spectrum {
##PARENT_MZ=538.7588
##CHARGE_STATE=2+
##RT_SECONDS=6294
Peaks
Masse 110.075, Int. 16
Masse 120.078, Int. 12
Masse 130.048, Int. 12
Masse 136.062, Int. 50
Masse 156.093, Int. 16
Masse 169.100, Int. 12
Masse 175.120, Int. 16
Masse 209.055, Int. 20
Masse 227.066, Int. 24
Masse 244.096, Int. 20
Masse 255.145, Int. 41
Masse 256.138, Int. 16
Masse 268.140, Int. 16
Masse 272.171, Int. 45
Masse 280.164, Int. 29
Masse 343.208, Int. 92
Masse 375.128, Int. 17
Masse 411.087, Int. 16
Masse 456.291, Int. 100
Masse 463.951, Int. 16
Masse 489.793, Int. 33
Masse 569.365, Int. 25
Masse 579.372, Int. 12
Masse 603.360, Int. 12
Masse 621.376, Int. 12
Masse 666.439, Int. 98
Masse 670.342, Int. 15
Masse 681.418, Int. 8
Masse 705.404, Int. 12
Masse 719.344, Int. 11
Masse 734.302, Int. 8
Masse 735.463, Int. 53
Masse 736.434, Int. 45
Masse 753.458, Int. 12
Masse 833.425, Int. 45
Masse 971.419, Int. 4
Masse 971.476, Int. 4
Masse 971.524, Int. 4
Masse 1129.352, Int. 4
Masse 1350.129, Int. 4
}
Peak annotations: y1 +R at 175.120; y2 +P at 272.171; y3 +A at 343.208; y4 +L at 456.291; y6 +PL at 666.439; y7 +S(ph) at 833.425; b2 +DQ at 244.096; b3 +S(ph) at 411.087; b6 +PLL at 734.302; y2-NH3 at 255.145; y7-H3PO4 at 735.463; b2-NH3 at 227.066
Hits:
1) DQS(ph)PLLAPR [0.99]
Formula: C43H74N13O17P
Monoisotopic mass: 1075.5063 Da
Precursor mass error: -3.0 ppm
Backbone bonds with an ion: 6 of 8
Observed mass: 1075.503 Da
Order taken from the database: D1-Q2, P4-L5

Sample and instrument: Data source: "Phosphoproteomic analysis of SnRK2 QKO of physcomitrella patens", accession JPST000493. Sample details: organism: Physcomitrella patens. The sample was digested using trypsin. Analysis was carried out on TripleTOF 5600.